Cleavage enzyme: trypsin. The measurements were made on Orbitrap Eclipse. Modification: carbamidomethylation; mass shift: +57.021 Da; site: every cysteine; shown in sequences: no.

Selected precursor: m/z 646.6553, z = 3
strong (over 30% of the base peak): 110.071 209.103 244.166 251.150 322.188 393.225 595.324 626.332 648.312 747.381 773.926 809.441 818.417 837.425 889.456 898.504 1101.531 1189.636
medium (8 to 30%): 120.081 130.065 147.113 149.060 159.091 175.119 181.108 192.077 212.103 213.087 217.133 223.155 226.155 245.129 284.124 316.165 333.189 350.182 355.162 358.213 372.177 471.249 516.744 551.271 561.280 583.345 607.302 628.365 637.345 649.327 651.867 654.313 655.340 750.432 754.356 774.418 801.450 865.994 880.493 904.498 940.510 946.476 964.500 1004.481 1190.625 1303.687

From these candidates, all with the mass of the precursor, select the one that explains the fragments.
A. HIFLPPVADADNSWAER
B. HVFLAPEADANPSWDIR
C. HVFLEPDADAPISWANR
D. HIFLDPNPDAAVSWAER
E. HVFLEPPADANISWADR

Option: D; peptide: HIFLDPNPDAAVSWAER. Counting the matched b and y ions gives 4 for A, 2 for B, 2 for C, 12 for D and 3 for E.

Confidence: 99%
Fragment ions: 110.071 [H immonium], 120.081 [F immonium], 159.091 [W immonium], 175.119 [y1], 223.155 [a2], 251.150 [b2], 284.124 [int(PDA)], 355.162 [int(PDAA)], 516.744 [b9-NH3^2+], 551.271 [y10^2+], 561.280 [y4], 626.332 [b5], 648.312 [y5], 747.381 [y6], 818.417 [y7], 837.425 [b7], 889.456 [y8], 1004.481 [y9], 1101.531 [y10]